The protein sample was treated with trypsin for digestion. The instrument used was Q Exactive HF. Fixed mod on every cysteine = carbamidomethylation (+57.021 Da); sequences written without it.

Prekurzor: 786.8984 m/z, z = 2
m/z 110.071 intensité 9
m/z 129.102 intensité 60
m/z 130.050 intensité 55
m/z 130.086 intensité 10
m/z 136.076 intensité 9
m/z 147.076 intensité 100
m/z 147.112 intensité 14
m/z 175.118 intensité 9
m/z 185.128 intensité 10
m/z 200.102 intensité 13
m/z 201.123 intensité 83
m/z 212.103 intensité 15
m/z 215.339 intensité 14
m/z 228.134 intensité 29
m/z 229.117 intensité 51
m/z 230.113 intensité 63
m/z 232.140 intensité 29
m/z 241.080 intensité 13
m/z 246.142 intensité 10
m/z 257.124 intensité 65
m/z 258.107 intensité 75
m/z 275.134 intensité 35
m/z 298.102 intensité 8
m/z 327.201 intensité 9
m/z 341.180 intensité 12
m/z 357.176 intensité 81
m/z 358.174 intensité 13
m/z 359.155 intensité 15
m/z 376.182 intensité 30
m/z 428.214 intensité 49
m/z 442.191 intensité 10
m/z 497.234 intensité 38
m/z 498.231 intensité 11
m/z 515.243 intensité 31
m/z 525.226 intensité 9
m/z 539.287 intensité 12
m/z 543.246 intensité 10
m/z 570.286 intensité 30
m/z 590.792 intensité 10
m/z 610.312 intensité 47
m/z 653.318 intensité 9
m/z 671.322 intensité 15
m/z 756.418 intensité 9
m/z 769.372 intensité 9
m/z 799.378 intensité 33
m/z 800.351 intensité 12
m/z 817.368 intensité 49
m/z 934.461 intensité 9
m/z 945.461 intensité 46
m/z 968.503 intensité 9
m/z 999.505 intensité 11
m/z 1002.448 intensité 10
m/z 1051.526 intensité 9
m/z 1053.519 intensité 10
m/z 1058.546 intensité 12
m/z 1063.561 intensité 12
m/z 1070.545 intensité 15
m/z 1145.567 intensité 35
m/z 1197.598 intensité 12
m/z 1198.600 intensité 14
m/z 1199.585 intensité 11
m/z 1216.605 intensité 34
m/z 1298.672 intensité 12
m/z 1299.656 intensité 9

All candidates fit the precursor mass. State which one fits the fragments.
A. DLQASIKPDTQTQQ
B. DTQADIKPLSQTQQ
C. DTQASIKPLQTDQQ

DLQASIKPDTQTQQ, choice A.

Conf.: 0.99
Assigned peaks: y1-NH3 = 130.050, y1 = 147.076, internal-QA = 200.102, a2 = 201.123, internal-TQ-H2O = 212.103, b2 = 229.117, internal-TQ = 230.113, y2-H2O = 257.124, y2-NH3 = 258.107, y2 = 275.134, internal-KPD = 341.180, b3 = 357.176, y3-H2O = 358.174, y3-NH3 = 359.155, y3 = 376.182, b4 = 428.214, internal-PDTQ = 442.191, b5-H2O = 497.234, b5 = 515.243, b11-NH3++ = 590.792, b6-H2O = 610.312, b7 = 756.418, y7 = 817.368, y8 = 945.461, b9 = 968.503, y9 = 1058.546, y10 = 1145.567, b11 = 1197.598, y11-H2O = 1198.600, y11-NH3 = 1199.585, y11 = 1216.605